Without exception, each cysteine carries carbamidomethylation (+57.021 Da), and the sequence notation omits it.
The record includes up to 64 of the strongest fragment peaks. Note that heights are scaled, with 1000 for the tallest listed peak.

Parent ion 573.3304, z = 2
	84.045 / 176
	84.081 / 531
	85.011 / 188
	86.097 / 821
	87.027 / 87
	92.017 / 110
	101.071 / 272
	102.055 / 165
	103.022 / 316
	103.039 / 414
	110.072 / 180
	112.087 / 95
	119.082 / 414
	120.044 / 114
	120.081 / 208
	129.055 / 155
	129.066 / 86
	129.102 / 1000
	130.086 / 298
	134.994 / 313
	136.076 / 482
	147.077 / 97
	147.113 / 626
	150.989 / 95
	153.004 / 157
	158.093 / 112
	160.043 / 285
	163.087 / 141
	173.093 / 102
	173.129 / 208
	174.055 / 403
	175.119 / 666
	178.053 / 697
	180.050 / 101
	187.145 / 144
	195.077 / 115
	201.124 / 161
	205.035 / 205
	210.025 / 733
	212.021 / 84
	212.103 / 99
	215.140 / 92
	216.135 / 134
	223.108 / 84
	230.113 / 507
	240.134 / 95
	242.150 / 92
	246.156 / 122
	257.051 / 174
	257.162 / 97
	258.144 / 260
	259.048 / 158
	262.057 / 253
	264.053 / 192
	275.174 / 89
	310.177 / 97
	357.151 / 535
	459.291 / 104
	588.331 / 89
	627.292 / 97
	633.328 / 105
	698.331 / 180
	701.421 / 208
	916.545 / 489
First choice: TQSKLEALQK 99%
Precursor error: +0.9 ppm
Matched intensity: 37%
Cleavages seen: 6 of 9
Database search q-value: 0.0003
Protein's organism: Saccharomyces cerevisiae
Identified fragments: 84.045 [E-H2O immonium] | 84.081 [K-NH3 immonium] | 86.097 [L/I immonium] | 101.071 [Q immonium] | 102.055 [E immonium] | 129.102 [y1-H2O] | 130.086 [y1-NH3] | 147.113 [y1] | 212.103 [b2-H2O] | 230.113 [b2] | 257.162 [y2-H2O] | 258.144 [y2-NH3] | 275.174 [y2] | 459.291 [y4] | 588.331 [y5] | 701.421 [y6] | 916.545 [y8]

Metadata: Species in the dataset: Chlamydomonas reinhardtii and Saccharomyces cerevisiae. Recorded for this sample: material: cell lysate; medium: full medium with 2% glucose; extract: GFP-Trap co-immunoprecipitation, on-bead tryptic digest. Proteolytic enzyme: trypsin. Spectrometer: Q Exactive HF. Fragments with a clear isotope pattern were recalculated as singly charged ions.